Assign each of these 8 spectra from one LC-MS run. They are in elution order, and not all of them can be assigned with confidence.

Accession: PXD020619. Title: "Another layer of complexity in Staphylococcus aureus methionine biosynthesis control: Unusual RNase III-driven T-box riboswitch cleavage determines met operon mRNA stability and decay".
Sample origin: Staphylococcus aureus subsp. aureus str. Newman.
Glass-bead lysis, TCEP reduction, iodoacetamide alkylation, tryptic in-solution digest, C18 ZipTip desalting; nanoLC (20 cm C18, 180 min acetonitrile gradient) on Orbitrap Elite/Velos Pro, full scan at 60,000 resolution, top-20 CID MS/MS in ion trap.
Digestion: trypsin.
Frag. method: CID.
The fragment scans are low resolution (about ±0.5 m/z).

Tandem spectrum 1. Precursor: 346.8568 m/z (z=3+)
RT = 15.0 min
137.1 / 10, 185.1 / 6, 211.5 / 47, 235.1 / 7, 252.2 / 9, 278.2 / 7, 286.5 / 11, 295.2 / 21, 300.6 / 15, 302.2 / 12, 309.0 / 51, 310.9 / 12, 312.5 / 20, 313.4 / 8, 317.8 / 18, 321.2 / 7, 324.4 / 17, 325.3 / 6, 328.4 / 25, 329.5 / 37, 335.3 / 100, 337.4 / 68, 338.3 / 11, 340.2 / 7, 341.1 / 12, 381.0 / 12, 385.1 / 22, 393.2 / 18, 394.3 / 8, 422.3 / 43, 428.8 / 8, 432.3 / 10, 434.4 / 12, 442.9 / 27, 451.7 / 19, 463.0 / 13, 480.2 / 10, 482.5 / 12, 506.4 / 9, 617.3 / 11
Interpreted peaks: 422.3 (y4), 211.5 (y4^2+), 329.5 (y6^2+), 463.0 (y8^2+), 252.2 (b2), 381.0 (b3), 480.2 (b4), 617.3 (b5), 393.2 (b7^2+), 442.9 (b8^2+), 137.1 (y1-18), 235.1 (b2-17), 309.0 (y8^3+ or b5^2+), 341.1 (parent-18^3+)
Peptide matches:
* NHEVHPAVK[Label:13C(6)15N(2)] [99%]
Formula: C39[13C]6H71N13[15N]2O13 | Taxon: Staphylococcus aureus | Stretches of unproven order: P6-A7

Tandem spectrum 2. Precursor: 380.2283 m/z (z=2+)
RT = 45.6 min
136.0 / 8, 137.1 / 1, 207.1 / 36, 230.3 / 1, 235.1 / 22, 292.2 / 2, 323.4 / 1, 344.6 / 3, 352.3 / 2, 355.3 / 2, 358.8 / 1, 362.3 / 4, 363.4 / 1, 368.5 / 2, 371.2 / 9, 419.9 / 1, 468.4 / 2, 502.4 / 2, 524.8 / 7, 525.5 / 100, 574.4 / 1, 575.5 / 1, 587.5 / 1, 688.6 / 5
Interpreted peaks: 355.3 (y3), 468.4 (y4), 525.5 (y5), 688.6 (y6), 235.1 (b2), 207.1 (a2), 371.2 (parent-18^2+), 136.0 (immonium Y)
Peptide matches:
* AYGLTVK[Label:13C(6)15N(2)] [99%]
Formula: C29[13C]6H58N6[15N]2O10 | Taxon: Staphylococcus aureus | Stretches of unproven order: T5-K7

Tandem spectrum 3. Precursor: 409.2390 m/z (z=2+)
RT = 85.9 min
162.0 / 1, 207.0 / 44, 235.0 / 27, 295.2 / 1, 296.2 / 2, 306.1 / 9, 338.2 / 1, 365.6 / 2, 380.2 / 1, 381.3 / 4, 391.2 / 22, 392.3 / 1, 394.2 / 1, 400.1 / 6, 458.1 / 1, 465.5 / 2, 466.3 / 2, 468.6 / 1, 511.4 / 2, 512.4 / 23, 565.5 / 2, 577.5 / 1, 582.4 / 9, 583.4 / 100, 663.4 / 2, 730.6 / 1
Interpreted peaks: 512.4 (y4), 583.4 (y5), 365.6 (y6^2+), 235.0 (b2), 306.1 (b3), 663.4 (b6), 207.0 (a2), 400.1 (parent-18^2+)
Peptide matches:
* SFAPFLK[Label:13C(6)15N(2)] [98%]
Formula: C35[13C]6H60N6[15N]2O9 | Taxon: Staphylococcus aureus | Stretches of unproven order: P4-L6

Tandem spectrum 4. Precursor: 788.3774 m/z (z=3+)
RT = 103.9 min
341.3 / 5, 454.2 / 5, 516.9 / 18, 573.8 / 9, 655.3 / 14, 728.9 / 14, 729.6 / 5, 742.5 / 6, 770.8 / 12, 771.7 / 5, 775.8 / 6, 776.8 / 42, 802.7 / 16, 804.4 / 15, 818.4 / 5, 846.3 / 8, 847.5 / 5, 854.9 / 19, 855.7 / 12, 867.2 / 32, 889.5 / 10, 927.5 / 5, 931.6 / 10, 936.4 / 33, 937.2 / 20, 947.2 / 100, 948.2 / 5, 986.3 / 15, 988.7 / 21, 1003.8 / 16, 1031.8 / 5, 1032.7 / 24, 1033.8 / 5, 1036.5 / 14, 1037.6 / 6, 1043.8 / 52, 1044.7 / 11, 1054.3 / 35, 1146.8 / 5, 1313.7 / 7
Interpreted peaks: 1032.7 (y9), 516.9 (y9^2+), 1146.8 (y10), 573.8 (y10^2+), 655.3 (y11^2+), 728.9 (y12^2+), 802.7 (y13^2+), 867.2 (y14^2+), 947.2 (y15^2+), 1003.8 (y16^2+), 889.5 (b7-18), 1036.5 (b8-18), 1313.7 (b10-18), 770.8 (b12-18^2+ or b12-17^2+), 1054.3 (y17^2+ or b8), 1033.8 (y9 isotope), 1037.6 (b8-18 isotope)
Peptide matches:
* QQTLC[Carbamidomethyl]EFFYNPEGDTK[Label:13C(6)15N(2)]LEK[Label:13C(6)15N(2)] [90%]
Formula: C92[13C]12H155N21[15N]4O35S | Taxon: Staphylococcus aureus | Stretches of unproven order: Q1-T3, P11-K19

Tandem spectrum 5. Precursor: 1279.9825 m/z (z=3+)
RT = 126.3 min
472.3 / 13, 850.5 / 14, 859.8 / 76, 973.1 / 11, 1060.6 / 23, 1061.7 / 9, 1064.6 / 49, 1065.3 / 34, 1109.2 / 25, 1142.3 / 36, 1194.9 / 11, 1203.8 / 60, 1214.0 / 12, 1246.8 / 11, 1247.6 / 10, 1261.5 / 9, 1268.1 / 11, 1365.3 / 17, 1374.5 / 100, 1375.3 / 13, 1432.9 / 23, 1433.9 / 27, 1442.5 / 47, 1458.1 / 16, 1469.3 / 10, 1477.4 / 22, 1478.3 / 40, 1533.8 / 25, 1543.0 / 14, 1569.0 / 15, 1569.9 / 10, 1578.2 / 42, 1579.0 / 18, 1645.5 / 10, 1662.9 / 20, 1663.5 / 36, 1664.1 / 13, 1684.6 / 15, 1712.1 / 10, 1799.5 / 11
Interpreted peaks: 472.3 (y4), 1060.6 (y9), 859.8 (y16^2+), 1064.6 (y20^2+), 1203.8 (y22^2+), 1261.5 (y23^2+), 1374.5 (y25^2+), 1442.5 (y26^2+), 1578.2 (y29^2+), 1662.9 (y31^2+), 1109.2 (y31^3+), 1712.1 (y32^2+), 1142.3 (y32^3+), 1432.9 (b14), 1458.1 (b28^2+), 1365.3 (y25-18^2+), 1569.0 (y29-18^2+), 1061.7 (y9 isotope)
Peptide matches:
* VTVDVGIAEAK[Label:13C(6)15N(2)]PEDYDALLIPGGFSPDHLR[Label:13C(6)15N(4)]GDTEGR[Label:13C(6)15N(4)] [90%]
Formula: C149[13C]18H261N35[15N]10O57 | Taxon: Staphylococcus aureus | Stretches of unproven order: V1-D4, G6-I7, A8-A10, P12-E13, Y15-D16, A17-I20, P21-D27, L29-D32, T33-R36

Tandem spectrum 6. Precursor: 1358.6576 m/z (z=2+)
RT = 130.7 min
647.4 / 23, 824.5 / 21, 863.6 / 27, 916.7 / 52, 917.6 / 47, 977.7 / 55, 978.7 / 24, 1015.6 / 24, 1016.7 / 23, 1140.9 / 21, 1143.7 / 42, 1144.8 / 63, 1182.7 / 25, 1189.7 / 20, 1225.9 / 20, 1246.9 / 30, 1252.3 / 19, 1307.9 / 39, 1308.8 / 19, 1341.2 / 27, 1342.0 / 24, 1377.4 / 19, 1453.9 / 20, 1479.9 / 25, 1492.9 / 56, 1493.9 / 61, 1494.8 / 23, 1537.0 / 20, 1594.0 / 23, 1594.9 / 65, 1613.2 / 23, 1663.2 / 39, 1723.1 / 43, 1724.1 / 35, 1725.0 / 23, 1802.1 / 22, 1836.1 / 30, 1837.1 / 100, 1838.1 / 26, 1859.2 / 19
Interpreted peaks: 916.7 (y8), 1015.6 (y9), 1143.7 (y10), 1492.9 (y13), 1594.0 (y14), 1723.1 (y15), 1836.1 (y16), 863.6 (b8-18), 1493.9 (y13 isotope), 1724.1 (y15 isotope)
Peptide matches:
* ATSEYETVLETGEYQVNGVNLFSR[Label:13C(6)15N(4)] [80%]

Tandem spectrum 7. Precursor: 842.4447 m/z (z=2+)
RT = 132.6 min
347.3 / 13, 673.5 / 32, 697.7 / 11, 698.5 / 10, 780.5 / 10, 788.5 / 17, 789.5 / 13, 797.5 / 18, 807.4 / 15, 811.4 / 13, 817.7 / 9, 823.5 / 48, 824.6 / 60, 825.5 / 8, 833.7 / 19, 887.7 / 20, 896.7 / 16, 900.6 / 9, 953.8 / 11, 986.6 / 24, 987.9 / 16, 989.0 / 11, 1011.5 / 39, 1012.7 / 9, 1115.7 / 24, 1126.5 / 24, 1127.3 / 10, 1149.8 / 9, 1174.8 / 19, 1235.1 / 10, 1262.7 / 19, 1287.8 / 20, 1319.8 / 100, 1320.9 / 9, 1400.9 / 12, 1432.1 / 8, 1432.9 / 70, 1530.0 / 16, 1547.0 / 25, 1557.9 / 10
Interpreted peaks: 673.5 (y5), 788.5 (y6), 887.7 (y7), 986.6 (y8), 1115.7 (y9), 1262.7 (y10), 1319.8 (y11), 1432.9 (y12), 1547.0 (y13), 797.5 (b7), 896.7 (b8), 1011.5 (b9), 1174.8 (b10), 1287.8 (b11), 1400.9 (b12), 1530.0 (b13), 347.3 (b3-18), 780.5 (b7-17), 833.7 (parent-18^2+), 1012.7 (b9 isotope), 1320.9 (y11 isotope)
Peptide matches:
* HNIGFEVVDYILEK[Label:13C(6)15N(2)] [99%]
Formula: C72[13C]6H118N16[15N]2O23 | Taxon: Staphylococcus aureus | Stretches of unproven order: none

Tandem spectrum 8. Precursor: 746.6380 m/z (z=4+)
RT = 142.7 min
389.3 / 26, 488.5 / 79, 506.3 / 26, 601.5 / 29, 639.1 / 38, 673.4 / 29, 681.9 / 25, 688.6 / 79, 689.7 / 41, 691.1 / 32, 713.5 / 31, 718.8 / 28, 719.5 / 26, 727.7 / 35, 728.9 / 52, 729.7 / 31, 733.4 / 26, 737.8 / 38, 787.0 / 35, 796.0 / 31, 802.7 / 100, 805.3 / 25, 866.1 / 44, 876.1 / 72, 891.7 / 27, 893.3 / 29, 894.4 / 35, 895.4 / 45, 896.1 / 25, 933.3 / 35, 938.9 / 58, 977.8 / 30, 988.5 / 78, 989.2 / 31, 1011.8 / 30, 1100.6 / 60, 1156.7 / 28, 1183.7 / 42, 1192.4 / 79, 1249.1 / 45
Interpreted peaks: 389.3 (y3), 488.5 (y4), 601.5 (y5), 1011.8 (y9), 506.3 (y9^2+), 639.1 (y11^2+), 688.6 (y12^2+), 802.7 (y14^2+), 876.1 (y15^2+), 933.3 (y16^2+), 805.3 (b13^2+), 1156.7 (b19^2+), 1192.4 (b20^2+), 1249.1 (b21^2+), 866.1 (b22^3+), 681.9 (b11-18^2+), 691.1 (b11^2+ or b17^3+)
Peptide matches:
* ELEK[Label:13C(6)15N(2)]FDTFTNFLDVHQPELAIVFGR[Label:13C(6)15N(4)] [90%]
Formula: C126[13C]12H205N27[15N]6O40 | Taxon: Staphylococcus aureus | Stretches of unproven order: E1-T9, L12-D13, H15-Q16, P17-L19, F23-R25